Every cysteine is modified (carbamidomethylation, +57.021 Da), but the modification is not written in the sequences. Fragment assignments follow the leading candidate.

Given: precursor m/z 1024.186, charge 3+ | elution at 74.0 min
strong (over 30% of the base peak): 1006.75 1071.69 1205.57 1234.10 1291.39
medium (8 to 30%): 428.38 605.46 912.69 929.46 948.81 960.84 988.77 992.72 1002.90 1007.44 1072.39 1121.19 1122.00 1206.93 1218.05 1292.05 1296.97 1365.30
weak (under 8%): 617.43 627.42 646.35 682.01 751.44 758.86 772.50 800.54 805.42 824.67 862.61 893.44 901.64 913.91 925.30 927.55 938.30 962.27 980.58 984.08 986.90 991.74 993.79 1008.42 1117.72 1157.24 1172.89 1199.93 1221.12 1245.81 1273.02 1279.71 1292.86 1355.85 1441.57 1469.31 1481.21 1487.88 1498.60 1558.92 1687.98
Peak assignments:
ion	m/z
y19 2+	1071.69
y23 2+	1234.10
y24 2+	1291.39
y22 2+	1205.57
y20 2+	1121.19
b5	605.46
b9	929.46
y15 2+	893.44
y10	1245.81
y7	824.67
Putative peptide: LDNFDGPAVGEVAVEAQLYEEAFAIFKK
Confidence in the match: 90%
Elemental formula: C142H212N32O44 | Matched intensity: 45% | Cleavages seen: 8 of 27 | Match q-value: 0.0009 | Measured neutral mass: 3069.536 Da

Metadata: Taxonomy: Arabidopsis thaliana. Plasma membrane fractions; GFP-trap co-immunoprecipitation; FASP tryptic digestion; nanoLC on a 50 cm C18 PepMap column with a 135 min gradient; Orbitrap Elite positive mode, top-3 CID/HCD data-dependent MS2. Experimental condition: material: plasma membrane fraction, GFP-trap co-immunoprecipitate. Enzyme: trypsin. The fragmentation method was CID, and the measurements were made on LTQ Orbitrap Elite. MS2 resolution: low (0.5 m/z tolerance).